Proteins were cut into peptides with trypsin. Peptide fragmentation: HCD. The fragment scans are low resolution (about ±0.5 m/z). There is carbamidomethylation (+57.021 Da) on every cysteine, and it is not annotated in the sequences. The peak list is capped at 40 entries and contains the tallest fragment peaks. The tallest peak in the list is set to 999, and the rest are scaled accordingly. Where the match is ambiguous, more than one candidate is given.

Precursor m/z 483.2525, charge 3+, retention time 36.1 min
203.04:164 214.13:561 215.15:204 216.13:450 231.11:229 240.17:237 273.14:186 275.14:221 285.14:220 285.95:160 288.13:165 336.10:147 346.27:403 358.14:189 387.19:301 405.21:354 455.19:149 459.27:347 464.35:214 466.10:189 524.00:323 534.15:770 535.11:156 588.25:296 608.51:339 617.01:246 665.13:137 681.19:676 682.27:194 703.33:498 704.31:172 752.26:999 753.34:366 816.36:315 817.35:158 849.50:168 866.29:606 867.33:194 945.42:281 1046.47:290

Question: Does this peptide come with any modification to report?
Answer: None to report.

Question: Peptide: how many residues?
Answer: A total of 12 residues.

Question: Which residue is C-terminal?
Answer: Lysine, written K.

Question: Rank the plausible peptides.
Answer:
1. TNWTEIDEIAKK, 0.99

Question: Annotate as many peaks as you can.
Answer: 275.14 = y2+ | 346.27 = y3+ | 459.27 = y4+ | 588.25 = y5+ | 703.33 = y6+ | 816.36 = y7+ | 273.14 = y7+++ | 945.42 = y8+ | 1046.47 = y9+ | 524.00 = y9++ | 617.01 = y10++ | 216.13 = b2+ | 464.35 = y8-H2O++ | 704.31 = y6+ M+1 | 817.35 = y7+ M+1